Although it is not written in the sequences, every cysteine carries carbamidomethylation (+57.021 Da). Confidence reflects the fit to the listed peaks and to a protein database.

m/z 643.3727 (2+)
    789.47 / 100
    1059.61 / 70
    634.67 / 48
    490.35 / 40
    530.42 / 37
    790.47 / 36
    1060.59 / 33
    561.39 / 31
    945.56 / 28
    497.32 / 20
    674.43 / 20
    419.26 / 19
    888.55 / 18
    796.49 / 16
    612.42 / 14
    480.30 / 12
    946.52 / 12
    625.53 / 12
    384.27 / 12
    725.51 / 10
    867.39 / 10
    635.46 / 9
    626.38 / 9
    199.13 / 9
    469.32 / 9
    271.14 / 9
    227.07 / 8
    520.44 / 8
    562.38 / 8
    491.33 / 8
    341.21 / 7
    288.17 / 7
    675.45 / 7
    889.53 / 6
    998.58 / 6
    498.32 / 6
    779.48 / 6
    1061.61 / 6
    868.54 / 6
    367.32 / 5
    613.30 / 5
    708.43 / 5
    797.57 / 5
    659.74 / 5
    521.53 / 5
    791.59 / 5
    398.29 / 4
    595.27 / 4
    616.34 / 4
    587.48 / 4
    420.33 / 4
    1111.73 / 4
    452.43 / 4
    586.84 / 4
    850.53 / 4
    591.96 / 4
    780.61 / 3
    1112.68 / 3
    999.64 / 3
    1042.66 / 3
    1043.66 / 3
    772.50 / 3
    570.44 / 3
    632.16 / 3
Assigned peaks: 199.13: a(2) | 227.07: b(2) | 271.14: y(2)-NH3 | 288.17: y(2) | 341.21: b(3) | 398.29: b(4) | 419.26: y(3) | 420.33: y(3) isotope | 469.32: a(5) | 480.30: b(5)-NH3 | 490.35: y(4) | 491.33: y(4) isotope | 497.32: b(5) | 498.32: b(5) isotope | 530.42: y(10)²⁺ | 561.39: y(5) | 562.38: y(5) isotope | 586.84: y(11)²⁺ | 595.27: b(6)-NH3 | 612.42: b(6) | 613.30: b(6) isotope | 634.67: prec-H2O²⁺ | 674.43: y(6) | 675.45: y(6) isotope | 708.43: b(7)-NH3 | 725.51: b(7) | 772.50: y(7)-NH3 | 779.48: b(8)-NH3 | 780.61: b(8)-NH3 isotope | 789.47: y(7) | 790.47: y(7) isotope | 796.49: b(8) | 797.57: b(8) isotope | 850.53: b(9)-NH3 | 867.39: b(9) | 868.54: b(9) isotope | 888.55: y(8) | 889.53: y(8) isotope | 945.56: y(9) | 946.52: y(9) isotope | 998.58: b(10) | 999.64: b(10) isotope | 1042.66: y(10)-NH3 | 1059.61: y(10) | 1060.59: y(10) isotope | 1111.73: b(11) | 1112.68: b(11) isotope
Possible sequences:
1. LINGVDLAAMLR (prob. 99%)
Modified residues: none
Chemical formula: C56H100N16O16S
Calculated monoisotopic mass: 1284.7224 Da
Share of listed intensity explained: 88%
Cleavages seen: 11 of 11
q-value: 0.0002
Protein's organism: Mycobacterium tuberculosis
Precursor neutral mass: 1284.731 Da
Order taken from the database: none

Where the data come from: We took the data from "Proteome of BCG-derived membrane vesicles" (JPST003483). The sample derives from Mycobacterium tuberculosis variant bovis BCG. Conditions of this sample: strain: BCG; material: membrane vesicles; extract: SDS-PAGE in-gel tryptic digest. Proteins were digested with trypsin. What were the spectra measured on? LTQ Orbitrap Velos Pro. Fragment tolerance: 0.5 m/z.